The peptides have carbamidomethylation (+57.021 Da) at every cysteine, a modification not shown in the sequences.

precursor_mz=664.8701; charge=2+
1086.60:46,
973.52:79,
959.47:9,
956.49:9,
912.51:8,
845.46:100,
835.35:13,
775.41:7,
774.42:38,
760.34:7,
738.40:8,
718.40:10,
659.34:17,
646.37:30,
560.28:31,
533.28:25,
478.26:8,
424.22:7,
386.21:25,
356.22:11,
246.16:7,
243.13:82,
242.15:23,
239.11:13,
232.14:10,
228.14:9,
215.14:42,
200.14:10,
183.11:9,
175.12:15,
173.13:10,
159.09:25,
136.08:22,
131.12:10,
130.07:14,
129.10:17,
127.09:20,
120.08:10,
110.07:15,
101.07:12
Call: IEIQAQLFGGPR (0.99)
PTMs: none
Formula: C60H97N17O17
Calculated mass: 1327.7248 Da
Cleavages seen: 8 of 11
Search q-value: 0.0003
Species: Pseudomonas aeruginosa
Annotation:
1086.60:46 "y10",
973.52:79 "y9",
959.47:9 "?",
956.49:9 "y9-NH3",
912.51:8 "?",
845.46:100 "y8",
835.35:13 "?",
775.41:7 "?",
774.42:38 "y7",
760.34:7 "?",
738.40:8 "?",
718.40:10 "?",
659.34:17 "?",
646.37:30 "y6",
560.28:31 "?",
533.28:25 "y5",
478.26:8 "?",
424.22:7 "?",
386.21:25 "y4",
356.22:11 "b3",
246.16:7 "?",
243.13:82 "b2",
242.15:23 "int. IQ",
239.11:13 "?",
232.14:10 "?",
228.14:9 "?",
215.14:42 "a2",
200.14:10 "?",
183.11:9 "?",
175.12:15 "y1",
173.13:10 "?",
159.09:25 "?",
136.08:22 "?",
131.12:10 "?",
130.07:14 "?",
129.10:17 "?",
127.09:20 "?",
120.08:10 "imm. F",
110.07:15 "?",
101.07:12 "imm. Q"

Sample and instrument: Material from Pseudomonas aeruginosa BWHPSA046 was analysed. The sample: strain: PAO1; material: total cell lysate; extract: streptavidin enrichment of desthiobiotin-clicked proteins. Protease used: trypsin. Note that the instrument was Q Exactive Plus. Fragments with a clear isotope pattern were recalculated as singly charged ions.